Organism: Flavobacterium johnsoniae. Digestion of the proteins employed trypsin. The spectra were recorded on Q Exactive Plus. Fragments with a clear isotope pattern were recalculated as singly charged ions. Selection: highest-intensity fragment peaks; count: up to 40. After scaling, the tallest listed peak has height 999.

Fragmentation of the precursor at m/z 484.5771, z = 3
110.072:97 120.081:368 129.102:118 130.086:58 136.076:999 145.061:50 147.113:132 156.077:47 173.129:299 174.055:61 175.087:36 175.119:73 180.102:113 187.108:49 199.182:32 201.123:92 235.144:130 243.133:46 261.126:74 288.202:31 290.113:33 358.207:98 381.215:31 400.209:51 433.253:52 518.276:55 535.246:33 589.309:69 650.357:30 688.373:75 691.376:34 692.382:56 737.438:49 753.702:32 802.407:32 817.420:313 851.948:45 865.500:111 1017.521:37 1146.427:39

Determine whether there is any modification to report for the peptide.
No.

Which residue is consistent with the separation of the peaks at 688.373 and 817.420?
Here the gap is 129.047, a match for glutamate (E) with its residue mass of 129.043.

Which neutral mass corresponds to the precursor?
Neutral mass = 3 × (m/z − 1.00728) = 1450.709 Da.

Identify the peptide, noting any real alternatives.
DGYVSIEVAHFSK - 0.99

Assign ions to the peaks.
147.113 y1
381.215 y3
518.276 y4
589.309 y5
688.373 y6
817.420 y7
1017.521 y9
129.102 y1-H2O
130.086 y1-NH3
400.209 y7-H2O++
145.061 a2
173.129 SI-CO internal
187.108 VS internal
201.123 SI internal
243.133 IE internal
110.072 H immonium
120.081 F immonium
136.076 Y immonium

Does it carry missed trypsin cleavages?
Zero missed sites.